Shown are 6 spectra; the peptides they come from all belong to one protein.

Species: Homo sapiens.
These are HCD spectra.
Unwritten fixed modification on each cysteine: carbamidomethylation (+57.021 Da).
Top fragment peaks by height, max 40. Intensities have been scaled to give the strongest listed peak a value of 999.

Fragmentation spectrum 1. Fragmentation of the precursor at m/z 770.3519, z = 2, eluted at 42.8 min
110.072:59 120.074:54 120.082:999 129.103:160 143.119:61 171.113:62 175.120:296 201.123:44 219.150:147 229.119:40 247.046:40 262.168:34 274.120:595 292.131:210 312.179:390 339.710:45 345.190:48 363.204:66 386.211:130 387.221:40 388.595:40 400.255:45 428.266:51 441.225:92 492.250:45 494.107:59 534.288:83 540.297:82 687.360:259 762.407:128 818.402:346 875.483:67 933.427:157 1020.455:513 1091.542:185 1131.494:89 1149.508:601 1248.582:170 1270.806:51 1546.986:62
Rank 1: GSFVESDMFVEHR [0.99]
Assignments: 175.12 = y1 | 312.18 = y2 | 441.23 = y3 | 540.30 = y4 | 687.36 = y5 | 818.40 = y6 | 933.43 = y7 | 1020.46 = y8 | 1149.51 = y9 | 1248.58 = y10 | 292.13 = b3 | 1131.49 = y9-H2O | 274.12 = b3-H2O | 201.12 = int(VE-CO) | 229.12 = int(VE) | 110.07 = imm(H) | 120.08 = imm(F)

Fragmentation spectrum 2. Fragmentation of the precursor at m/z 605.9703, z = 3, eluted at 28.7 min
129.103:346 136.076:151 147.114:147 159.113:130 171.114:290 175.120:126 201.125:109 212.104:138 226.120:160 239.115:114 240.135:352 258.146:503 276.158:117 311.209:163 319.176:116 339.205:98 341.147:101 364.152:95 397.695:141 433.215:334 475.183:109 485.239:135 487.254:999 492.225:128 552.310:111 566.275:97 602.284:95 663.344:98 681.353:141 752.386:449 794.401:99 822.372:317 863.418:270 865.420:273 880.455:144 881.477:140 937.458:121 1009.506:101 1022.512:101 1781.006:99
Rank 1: KGHENVEAAQAEYIEK [0.99]
Assignments: 147.11 = y1 | 276.16 = y2 | 552.31 = y4 | 681.35 = y5 | 752.39 = y6 | 880.46 = y7 | 1022.51 = y9 | 566.28 = b5 | 794.40 = b7 | 397.70 = b7(2+) | 865.42 = b8 | 433.22 = b8(2+) | 129.10 = y1-H2O | 258.15 = y2-H2O | 663.34 = y5-H2O | 863.42 = y7-NH3 | 364.15 = int(AEY) | 136.08 = imm(Y)

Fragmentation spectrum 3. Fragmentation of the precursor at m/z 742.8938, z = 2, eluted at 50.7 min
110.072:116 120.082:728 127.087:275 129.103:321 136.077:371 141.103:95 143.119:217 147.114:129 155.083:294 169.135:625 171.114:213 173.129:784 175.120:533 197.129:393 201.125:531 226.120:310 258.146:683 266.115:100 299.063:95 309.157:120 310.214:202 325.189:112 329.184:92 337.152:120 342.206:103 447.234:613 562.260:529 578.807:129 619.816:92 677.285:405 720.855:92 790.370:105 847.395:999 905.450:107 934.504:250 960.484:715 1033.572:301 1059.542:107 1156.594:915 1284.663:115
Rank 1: TVGAPVIGLN(deam)DSGGAR [0.99]
Assignments: 175.12 = y1 | 447.23 = y5 | 562.26 = y6 | 677.29 = y7 | 790.37 = y8 | 847.40 = y9 | 960.48 = y10 | 1059.54 = y11 | 1156.59 = y12 | 578.81 = y12(2+) | 1284.66 = y14 | 201.13 = b2 | 258.15 = b3 | 329.18 = b4 | 173.13 = a2 | 143.12 = int(IG-CO) | 169.14 = int(PV-CO) | 171.11 = int(IG) | 197.13 = int(PV) | 226.12 = int(GAP) | 310.21 = int(PVI) | 325.19 = int(VGAP)

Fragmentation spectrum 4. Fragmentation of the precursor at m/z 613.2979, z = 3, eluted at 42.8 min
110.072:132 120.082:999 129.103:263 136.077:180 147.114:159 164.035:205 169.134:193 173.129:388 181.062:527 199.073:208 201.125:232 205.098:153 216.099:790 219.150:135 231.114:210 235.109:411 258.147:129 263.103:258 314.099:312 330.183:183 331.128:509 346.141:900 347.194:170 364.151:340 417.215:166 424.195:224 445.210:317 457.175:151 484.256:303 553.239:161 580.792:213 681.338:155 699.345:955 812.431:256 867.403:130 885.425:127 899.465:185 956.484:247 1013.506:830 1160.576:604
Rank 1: SQDFTVFGGSLSGAHAQ(deam)K [0.99]
Assignments: 147.11 = y1 | 347.19 = y3 | 484.26 = y4 | 699.35 = y7 | 812.43 = y8 | 899.47 = y9 | 956.48 = y10 | 1013.51 = y11 | 1160.58 = y12 | 580.79 = y12(2+) | 216.10 = b2 | 331.13 = b3 | 129.10 = y1-H2O | 258.15 = y2-H2O | 681.34 = y7-H2O | 199.07 = b2-NH3 | 314.10 = b3-NH3 | 173.13 = int(TV-CO) | 201.13 = int(TV) | 205.10 = int(FG) | 235.11 = int(DF-CO) | 263.10 = int(DF) | 346.14 = int(DFT-H2O) | 364.15 = int(DFT) | 110.07 = imm(H) | 120.08 = imm(F)

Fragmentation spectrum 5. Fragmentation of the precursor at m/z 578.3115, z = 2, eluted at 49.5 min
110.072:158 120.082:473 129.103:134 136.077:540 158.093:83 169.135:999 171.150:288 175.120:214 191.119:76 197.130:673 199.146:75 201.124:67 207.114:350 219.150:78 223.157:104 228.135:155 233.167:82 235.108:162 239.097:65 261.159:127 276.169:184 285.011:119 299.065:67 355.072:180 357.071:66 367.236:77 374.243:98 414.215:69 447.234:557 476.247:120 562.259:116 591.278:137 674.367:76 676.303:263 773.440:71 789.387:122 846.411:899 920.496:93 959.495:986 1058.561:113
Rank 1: PVIGLNDSGGAR [0.99]
Assignments: 175.12 = y1 | 447.23 = y5 | 562.26 = y6 | 676.30 = y7 | 789.39 = y8 | 846.41 = y9 | 959.50 = y10 | 1058.56 = y11 | 197.13 = b2 | 367.24 = b4 | 158.09 = y1-NH3 | 169.14 = a2 | 228.14 = int(LN)

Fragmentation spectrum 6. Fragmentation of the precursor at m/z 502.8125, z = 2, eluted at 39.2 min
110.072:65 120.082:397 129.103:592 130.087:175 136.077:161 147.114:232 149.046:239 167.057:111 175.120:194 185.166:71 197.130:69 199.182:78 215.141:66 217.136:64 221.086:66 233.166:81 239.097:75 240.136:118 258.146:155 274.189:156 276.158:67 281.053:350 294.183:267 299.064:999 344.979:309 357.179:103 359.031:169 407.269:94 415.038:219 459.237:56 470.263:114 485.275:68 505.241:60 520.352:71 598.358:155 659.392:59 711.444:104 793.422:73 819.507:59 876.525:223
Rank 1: KGAVEIIFK [0.99]
Assignments: 147.11 = y1 | 294.18 = y2 | 407.27 = y3 | 520.35 = y4 | 819.51 = y7 | 876.53 = y8 | 485.28 = b5 | 598.36 = b6 | 711.44 = b7 | 129.10 = y1-H2O | 130.09 = y1-NH3 | 240.14 = b3-NH3 | 357.18 = int(GAVE) | 120.08 = imm(F)

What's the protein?
Propionyl-CoA carboxylase beta chain, mitochondrial (PCCB, P05166).

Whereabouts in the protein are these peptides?
GSFVESDMFVEHR (77-89), SQDFTVFGGSLSGAHAQK (123-140), TVGAPVIGLNDSGGAR (150-165), PVIGLNDSGGAR (154-165), KGAVEIIFK (466-474), KGHENVEAAQAEYIEK (474-489).

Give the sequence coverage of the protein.
The peptides include 71 of the 539 residues of the protein (13%).